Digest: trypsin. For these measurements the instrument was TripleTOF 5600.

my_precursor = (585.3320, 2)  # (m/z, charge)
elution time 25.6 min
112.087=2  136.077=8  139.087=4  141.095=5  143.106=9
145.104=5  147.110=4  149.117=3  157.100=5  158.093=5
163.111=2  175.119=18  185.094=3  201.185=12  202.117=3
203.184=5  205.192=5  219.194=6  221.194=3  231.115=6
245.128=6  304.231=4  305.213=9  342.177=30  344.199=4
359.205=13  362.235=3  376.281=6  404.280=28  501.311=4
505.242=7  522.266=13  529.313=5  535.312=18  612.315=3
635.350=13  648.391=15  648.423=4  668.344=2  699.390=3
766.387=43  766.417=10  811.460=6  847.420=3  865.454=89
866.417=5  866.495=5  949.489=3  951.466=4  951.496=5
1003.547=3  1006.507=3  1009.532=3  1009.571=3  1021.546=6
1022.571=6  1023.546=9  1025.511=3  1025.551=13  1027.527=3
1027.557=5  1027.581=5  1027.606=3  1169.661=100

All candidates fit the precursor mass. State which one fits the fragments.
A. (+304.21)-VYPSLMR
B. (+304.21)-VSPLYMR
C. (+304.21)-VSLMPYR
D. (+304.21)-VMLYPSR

Option: D; peptide: (+304.21)-VMLYPSR. b and y ions matched in the spectrum: 3 for A, 3 for B, 3 for C and 8 for D.

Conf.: 99%
Fragment annotation: 1169.661: precursor; 766.387: y6; 342.177: y3-NH3; 404.280: b1; 175.119: y1; 535.312: b2; 359.205: y3; 522.266: y4; 635.350: y5; 305.213: tag ion; 136.077: immonium Y; 505.242: y4-NH3; 811.460: b4; 245.128: y2-NH3; 376.281: a1; 158.093: y1-NH3; 112.087: immonium R-NH3